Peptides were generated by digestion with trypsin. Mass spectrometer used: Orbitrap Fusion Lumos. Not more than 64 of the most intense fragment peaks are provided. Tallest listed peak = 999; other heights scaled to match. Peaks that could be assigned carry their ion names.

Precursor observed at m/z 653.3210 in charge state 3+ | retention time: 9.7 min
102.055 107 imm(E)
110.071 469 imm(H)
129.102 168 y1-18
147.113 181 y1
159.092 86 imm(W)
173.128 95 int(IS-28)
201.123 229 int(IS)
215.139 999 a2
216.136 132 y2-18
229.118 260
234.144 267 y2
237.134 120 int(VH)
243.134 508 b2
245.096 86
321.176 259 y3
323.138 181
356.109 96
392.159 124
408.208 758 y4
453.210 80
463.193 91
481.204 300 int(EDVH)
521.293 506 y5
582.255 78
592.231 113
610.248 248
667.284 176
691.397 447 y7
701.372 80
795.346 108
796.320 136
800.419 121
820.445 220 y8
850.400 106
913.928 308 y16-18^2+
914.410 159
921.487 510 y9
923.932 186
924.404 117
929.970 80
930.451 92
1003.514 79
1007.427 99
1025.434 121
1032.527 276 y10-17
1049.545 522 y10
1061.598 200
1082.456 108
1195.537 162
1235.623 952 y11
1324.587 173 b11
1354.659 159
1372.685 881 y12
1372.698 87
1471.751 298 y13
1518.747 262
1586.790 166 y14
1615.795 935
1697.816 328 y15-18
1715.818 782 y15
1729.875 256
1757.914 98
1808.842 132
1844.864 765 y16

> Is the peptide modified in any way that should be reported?
None.

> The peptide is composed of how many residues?
It contains 17 residues.

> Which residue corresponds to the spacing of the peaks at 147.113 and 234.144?
That is a gap of 87.031, so it matches serine (S) (residue mass 87.032).

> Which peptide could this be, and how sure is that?
IEEDVHWQTEGIISSSK 0.99

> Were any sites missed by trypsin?
Missed cleavages: none.

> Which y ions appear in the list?
y1, y2, y3, y4, y5, y7, y8, y9, y10, y11, y12, y13, y14, y15 and y16.